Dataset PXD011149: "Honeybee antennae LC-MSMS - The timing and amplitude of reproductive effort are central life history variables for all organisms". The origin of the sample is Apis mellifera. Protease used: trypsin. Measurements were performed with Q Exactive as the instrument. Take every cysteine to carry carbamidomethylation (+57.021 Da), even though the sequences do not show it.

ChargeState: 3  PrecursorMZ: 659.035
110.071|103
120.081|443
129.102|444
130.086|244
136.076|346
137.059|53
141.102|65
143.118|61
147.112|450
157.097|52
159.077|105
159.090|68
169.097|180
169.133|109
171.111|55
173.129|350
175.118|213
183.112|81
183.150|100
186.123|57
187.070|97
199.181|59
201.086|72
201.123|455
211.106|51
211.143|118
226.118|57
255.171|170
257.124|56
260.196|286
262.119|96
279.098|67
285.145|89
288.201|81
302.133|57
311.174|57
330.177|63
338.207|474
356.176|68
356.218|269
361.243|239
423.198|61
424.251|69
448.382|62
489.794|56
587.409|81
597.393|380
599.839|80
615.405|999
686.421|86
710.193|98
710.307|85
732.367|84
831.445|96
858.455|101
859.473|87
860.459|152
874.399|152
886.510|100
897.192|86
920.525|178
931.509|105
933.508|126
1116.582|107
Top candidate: VGVFFGGLPIQKDEEVLK
Chance of being right: 90%
Close rivals: none close
Modifications: none; Intensity explained: 24%; Cleavages seen: 6 of 17; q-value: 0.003; Protein match: RNA helicase (LOC552515, A0A7M7RBS2); Residues: 142-159; Species: Apis mellifera; Measured neutral mass: 1974.083 Da; Order not fixed by the main ion series: V1-G2, V3-L8, P9-Q11, D13-V16
Peak identities: {"y_1": 147.112, "y_2": 260.196, "y_6": 732.367, "y_7": 860.459, "y_10++": 599.839, "b_2": 157.097, "b_16++": 858.455, "y_1-NH3": 130.086, "a_2": 129.102, "internal-FGG": 262.119, "immonium F": 120.081}